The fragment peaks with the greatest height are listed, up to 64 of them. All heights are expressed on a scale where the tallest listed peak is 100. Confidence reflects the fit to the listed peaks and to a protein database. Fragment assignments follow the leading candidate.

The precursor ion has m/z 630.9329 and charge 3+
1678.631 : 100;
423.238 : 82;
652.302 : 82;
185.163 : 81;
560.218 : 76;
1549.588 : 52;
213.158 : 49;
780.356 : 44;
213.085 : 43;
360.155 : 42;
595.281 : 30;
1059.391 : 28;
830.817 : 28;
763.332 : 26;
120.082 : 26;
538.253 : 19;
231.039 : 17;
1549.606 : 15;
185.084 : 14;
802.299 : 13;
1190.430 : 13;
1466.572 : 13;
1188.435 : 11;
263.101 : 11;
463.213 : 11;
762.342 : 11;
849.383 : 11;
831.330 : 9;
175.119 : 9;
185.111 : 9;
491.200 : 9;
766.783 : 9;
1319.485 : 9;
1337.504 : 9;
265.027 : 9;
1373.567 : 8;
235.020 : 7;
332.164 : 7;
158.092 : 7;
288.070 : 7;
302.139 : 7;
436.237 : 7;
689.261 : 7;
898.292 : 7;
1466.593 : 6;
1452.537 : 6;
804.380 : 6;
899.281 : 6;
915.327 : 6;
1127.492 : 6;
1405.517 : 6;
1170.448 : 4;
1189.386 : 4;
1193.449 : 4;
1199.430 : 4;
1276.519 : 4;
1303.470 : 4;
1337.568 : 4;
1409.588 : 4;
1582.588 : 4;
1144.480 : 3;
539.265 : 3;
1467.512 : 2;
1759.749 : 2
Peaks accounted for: y1 +R (175.119) | y3 +FT (423.238) | y4 +D (538.253) | y5 +G (595.281) | y6 +G (652.302) | y7 +Q (780.356) | y8 +C[Glutathione] (1188.435) | y9 +M (1319.485) | y10 +F (1466.572) | y12 +PD (1678.631) | b2 +VI (213.158) | y1-NH3 (158.092) | y7-H2O (762.342) | y7-NH3 (763.332) | y8-H2O (1170.448) | y12-H2O++ (830.817) | a2 (185.163) | PD internal (213.085) | DF internal (263.101) | PDF internal (360.155) | immonium F (120.082)
Call: VIPDFMC[Glutathione]QGGDFTR - 90%
PTMs: glutathionylation on C7 | Calculated mass: 1889.7746 Da | Precursor error: +1.2 ppm | Intensity explained: 62% | Backbone bonds with an ion: 10 of 13 | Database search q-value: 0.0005 | Measured neutral mass: 1889.777 Da

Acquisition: Sample conditions: organism: Hordeum vulgare; strain: Golden Promise; material: embryo; extract: phosphopeptide enrichment (HAMMOC, titania). The protein sample was treated with trypsin for digestion. Mass spectrometer: TripleTOF 5600.